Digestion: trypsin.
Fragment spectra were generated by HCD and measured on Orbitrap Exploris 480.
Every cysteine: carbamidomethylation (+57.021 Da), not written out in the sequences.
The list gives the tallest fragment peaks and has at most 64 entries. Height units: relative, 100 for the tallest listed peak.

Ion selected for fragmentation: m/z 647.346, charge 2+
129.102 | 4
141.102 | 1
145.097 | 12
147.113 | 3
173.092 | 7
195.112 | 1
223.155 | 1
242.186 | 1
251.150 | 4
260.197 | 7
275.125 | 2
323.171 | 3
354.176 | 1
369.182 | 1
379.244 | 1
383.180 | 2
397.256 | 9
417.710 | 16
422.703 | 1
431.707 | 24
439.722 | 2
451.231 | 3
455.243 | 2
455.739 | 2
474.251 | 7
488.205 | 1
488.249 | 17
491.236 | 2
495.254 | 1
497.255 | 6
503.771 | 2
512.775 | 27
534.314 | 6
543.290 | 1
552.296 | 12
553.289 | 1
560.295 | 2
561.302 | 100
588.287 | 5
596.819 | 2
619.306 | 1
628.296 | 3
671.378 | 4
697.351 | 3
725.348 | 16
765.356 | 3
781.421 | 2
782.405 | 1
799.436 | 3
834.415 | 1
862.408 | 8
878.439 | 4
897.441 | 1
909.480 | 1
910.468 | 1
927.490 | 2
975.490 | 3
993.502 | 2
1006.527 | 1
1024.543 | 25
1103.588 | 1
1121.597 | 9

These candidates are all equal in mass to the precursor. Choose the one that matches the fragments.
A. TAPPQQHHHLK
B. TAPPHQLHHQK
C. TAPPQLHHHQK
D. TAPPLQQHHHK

Choose A, TAPPQQHHHLK.

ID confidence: 0.99
Matched peaks:
- y1-H2O, 129.102
- a2, 145.097
- y1, 147.113
- b2, 173.092
- int(PP), 195.112
- int(HL-CO), 223.155
- y2-H2O, 242.186
- int(HL), 251.150
- y2, 260.197
- int(HH), 275.125
- int(PPQ), 323.171
- int(PQQ), 354.176
- y3-H2O, 379.244
- y3, 397.256
- int(PPQQ), 451.231
- y7-NH3(2+), 455.739
- int(PQQH), 491.236
- b5, 495.254
- y8(2+), 512.775
- y4, 534.314
- y9(2+), 561.302
- int(PPQQH), 588.287
- y10(2+), 596.819
- int(PQQHH), 628.296
- y5, 671.378
- int(PPQQHH), 725.348
- int(PQQHHH), 765.356
- y6-NH3, 782.405
- y6, 799.436
- b8, 897.441
- y7-NH3, 910.468
- y7, 927.490
- y8, 1024.543
- y9, 1121.597